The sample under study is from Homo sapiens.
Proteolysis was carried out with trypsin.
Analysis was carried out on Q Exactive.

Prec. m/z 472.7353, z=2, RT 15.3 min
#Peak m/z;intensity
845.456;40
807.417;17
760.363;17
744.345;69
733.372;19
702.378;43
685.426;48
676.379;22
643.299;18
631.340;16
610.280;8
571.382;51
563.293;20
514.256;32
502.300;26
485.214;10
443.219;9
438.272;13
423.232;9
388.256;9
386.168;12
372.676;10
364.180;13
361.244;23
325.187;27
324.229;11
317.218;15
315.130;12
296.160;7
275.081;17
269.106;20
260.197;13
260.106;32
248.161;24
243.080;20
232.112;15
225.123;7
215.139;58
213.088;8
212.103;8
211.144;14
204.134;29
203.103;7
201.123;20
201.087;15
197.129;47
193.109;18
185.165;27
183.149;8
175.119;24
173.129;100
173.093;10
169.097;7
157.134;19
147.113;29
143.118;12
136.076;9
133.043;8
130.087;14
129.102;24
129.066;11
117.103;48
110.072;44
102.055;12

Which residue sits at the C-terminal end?
Arginine, i.e. R.

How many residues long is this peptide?
Residue count: 8.

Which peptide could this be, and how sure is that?
SITEAMHR
Chance of being right: 0.98

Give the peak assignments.
175.119 (y1+); 443.219 (y3+); 514.256 (y4+); 643.299 (y5+); 744.345 (y6+); 372.676 (y6++); 201.123 (b2+); 173.129 (a2+); 102.055 (Imm-E); 110.072 (Imm-H)

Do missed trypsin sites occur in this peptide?
No site was missed.